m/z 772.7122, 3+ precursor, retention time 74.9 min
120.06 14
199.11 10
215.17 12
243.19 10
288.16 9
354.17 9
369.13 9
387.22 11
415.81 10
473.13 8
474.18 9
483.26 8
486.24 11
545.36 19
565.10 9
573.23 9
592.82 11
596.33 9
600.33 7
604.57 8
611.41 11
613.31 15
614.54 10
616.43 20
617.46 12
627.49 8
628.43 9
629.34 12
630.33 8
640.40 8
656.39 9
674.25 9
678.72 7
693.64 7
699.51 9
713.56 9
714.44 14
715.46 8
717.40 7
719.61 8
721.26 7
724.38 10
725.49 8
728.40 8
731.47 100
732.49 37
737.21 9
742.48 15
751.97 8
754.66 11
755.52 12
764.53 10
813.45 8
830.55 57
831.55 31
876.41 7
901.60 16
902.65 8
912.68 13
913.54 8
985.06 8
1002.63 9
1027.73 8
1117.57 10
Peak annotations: 215.17 (a2), 243.19 (b2), 354.17 (b3-H2O), 415.81 (y8²⁺), 483.26 (b4-H2O), 545.36 (y5), 600.33 (b11²⁺), 611.41 (b5-H2O), 616.43 (y6), 629.34 (b5), 699.51 (b13-H2O²⁺), 714.44 (y7-NH3 or a6), 724.38 (b6-H2O), 731.47 (y7), 732.49 (y7 iso1), 742.48 (b6), 813.45 (y8-NH3), 830.55 (y8), 831.55 (y8 iso1), 901.60 (y9), 902.65 (y9 iso1), 912.68 (b8), 913.54 (b8 iso1), 1002.63 (y10), 1117.57 (y11)
Assignment: ELEEQLGIDTADTAVN[+0.9840]AAEVAR
Reliability: probable
Modified residues: deamidation on N16; Calculated monoisotopic mass: 2315.1129 Da; Intensity explained: 56%; Bond coverage: 11 of 21; From protein: TMEM205-like domain-containing protein (TGME49_209720, A0A125YSM4); Location: 149-170; Taxon: Toxoplasma gondii; Neutral mass: 2315.115 Da

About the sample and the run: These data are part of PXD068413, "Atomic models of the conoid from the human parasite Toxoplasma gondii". Sample: Toxoplasma gondii. Digest: trypsin. Tandem mass spectra were obtained on Orbitrap Eclipse. Fragment tolerance: 0.5 m/z.